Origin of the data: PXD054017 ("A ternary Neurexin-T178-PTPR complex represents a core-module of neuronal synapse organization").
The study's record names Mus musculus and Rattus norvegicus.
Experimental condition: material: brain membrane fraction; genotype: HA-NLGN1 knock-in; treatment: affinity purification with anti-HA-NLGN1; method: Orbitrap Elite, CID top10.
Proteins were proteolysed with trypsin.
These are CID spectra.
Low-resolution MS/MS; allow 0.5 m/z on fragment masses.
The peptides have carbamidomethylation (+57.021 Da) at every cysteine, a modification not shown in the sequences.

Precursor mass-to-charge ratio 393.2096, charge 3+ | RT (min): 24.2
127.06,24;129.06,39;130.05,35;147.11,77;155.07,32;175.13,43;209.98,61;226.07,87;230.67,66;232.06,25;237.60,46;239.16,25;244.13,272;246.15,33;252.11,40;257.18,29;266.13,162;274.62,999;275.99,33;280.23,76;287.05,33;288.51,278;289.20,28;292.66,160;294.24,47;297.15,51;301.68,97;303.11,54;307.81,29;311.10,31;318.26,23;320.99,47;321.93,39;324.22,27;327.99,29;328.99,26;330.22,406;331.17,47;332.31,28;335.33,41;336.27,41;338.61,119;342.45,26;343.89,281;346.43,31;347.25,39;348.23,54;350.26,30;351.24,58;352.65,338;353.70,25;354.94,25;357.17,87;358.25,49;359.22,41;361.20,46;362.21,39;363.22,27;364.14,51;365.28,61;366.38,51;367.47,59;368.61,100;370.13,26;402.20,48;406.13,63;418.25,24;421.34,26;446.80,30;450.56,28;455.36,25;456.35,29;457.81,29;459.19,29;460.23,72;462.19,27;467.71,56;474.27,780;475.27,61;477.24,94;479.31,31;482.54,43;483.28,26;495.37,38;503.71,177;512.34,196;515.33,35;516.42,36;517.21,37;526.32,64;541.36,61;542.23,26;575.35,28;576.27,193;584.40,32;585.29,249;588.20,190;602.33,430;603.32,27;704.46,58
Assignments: 147.11 (y1), 155.07 (b2), 226.07 (y2-H2O), 244.13 (y2), 288.51 (b6(2+)), 301.68 (y5(2+)), 343.89 (b7-H2O(2+)), 352.65 (b7(2+)), 357.17 (y3-H2O), 474.27 (y4), 475.27 (y4 M+1), 477.24 (b5), 512.34 (y9(2+)), 576.27 (b6), 585.29 (y5-NH3), 602.33 (y5), 603.32 (y5 M+1)
Top candidate: GPNHAVQVMPK
Match confidence: 99%
Formula: C51H84N16O14S | Monoisotopic mass: 1176.6074 Da | Error: -0.3 ppm | Order not fixed by the main ion series: G1-P2, N3-A5, V8-M9